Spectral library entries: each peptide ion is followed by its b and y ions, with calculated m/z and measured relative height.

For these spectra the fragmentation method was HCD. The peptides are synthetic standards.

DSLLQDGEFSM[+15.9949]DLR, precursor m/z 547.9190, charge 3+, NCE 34
[175.119, 324] = y1
[203.066, 174] = b2
[275.636, 24] = y4^2
[288.203, 1000] = y2
[316.150, 333] = b3
[319.152, 78] = y5^2
[392.687, 68] = y6^2
[403.230, 240] = y3
[429.234, 130] = b4
[550.265, 272] = y4
[557.293, 24] = b5
[637.297, 728] = y5
[672.320, 30] = b6
[729.341, 34] = b7
[784.366, 406] = y6
[858.384, 21] = b8
[913.408, 44] = y7
[970.430, 100] = y8
[1085.457, 129] = y9
[1213.515, 23] = y10

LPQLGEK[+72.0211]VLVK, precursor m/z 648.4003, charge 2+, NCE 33
[147.113, 415] = y1
[211.144, 178] = b2
[246.181, 259] = y2
[339.203, 410] = b3
[359.265, 206] = y3
[419.737, 43] = b7^2
[422.761, 33] = y7^2
[452.287, 88] = b4
[458.334, 123] = y4
[543.332, 45] = y9^2
[591.858, 1000] = y10^2
[638.351, 27] = b6
[658.450, 174] = y5
[787.492, 85] = y6
[838.467, 83] = b7
[844.514, 915] = y7
[937.535, 230] = b8
[957.598, 972] = y8
[1050.619, 62] = b9
[1085.656, 357] = y9
[1182.709, 109] = y10

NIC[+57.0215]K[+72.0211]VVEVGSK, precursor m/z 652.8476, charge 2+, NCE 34
[147.113, 564] = y1
[228.134, 514] = b2
[234.145, 192] = y2
[291.166, 646] = y3
[388.165, 76] = b3
[390.235, 737] = y4
[519.277, 617] = y5
[618.346, 987] = y6
[717.414, 1000] = y7
[917.530, 662] = y8

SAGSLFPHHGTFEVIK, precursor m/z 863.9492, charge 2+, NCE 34
[147.113, 777] = y1
[159.076, 300] = b2
[216.098, 222] = b3
[260.197, 385] = y2
[303.130, 169] = b4
[416.214, 197] = b5
[534.285, 194] = y9^2
[563.282, 172] = b6
[684.820, 715] = b13^2
[793.445, 475] = y7
[930.504, 805] = y8
[1067.563, 245] = y9
[1164.616, 1000] = y10
[1368.633, 394] = b13
[1467.702, 253] = b14